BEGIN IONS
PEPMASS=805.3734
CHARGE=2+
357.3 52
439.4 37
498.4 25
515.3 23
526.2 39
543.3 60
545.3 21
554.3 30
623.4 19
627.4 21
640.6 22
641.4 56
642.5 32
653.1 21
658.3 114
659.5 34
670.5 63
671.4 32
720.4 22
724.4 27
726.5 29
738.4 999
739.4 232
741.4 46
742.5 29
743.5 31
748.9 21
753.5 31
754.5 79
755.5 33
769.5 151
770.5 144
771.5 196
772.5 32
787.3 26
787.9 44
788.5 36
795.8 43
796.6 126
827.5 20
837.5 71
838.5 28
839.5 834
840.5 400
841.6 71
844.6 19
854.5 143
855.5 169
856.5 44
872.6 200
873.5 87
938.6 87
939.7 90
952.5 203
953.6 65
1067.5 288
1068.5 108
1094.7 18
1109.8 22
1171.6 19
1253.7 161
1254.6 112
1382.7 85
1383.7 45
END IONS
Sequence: LNEWDLTPSDYEK
Confidence: confident, 99%
Formula: C72H104N16O26 | Precursor mass error: +0.9 ppm | Explained intensity: 80% | Bonds covered: 9 of 12 | Neutral mass: 1608.732 Da | Residues whose order the peaks leave open: P8-S9, Y11-K13
Fragment annotation: 357.3: b3 | 439.4: y3 | 515.3: a4 | 526.2: b4-NH3 | 543.3: b4 | 554.3: y4 | 623.4: y5-H2O | 627.4: y10++ | 658.3: b5 | 659.5: b5 isotope | 720.4: y6-H2O | 738.4: y6 | 739.4: y6 isotope | 743.5: a6 | 748.9: y12++ | 753.5: b6-H2O | 754.5: b6-NH3 | 755.5: b6-NH3 isotope | 771.5: b6 | 772.5: b6 isotope | 796.6: precursor-H2O++ | 839.5: y7 | 840.5: y7 isotope | 854.5: b7-H2O | 855.5: b7-NH3 | 856.5: b7-NH3 isotope | 872.6: b7 | 873.5: b7 isotope | 952.5: y8 | 953.6: y8 isotope | 1067.5: y9 | 1068.5: y9 isotope | 1171.6: b10 | 1253.7: y10 | 1254.6: y10 isotope | 1382.7: y11 | 1383.7: y11 isotope

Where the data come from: Species listed for the study: Bathymodiolus thermophilus and Bathymodiolus azoricus. Digestion enzyme: trypsin. Fragment m/z values are accurate only to about 0.5.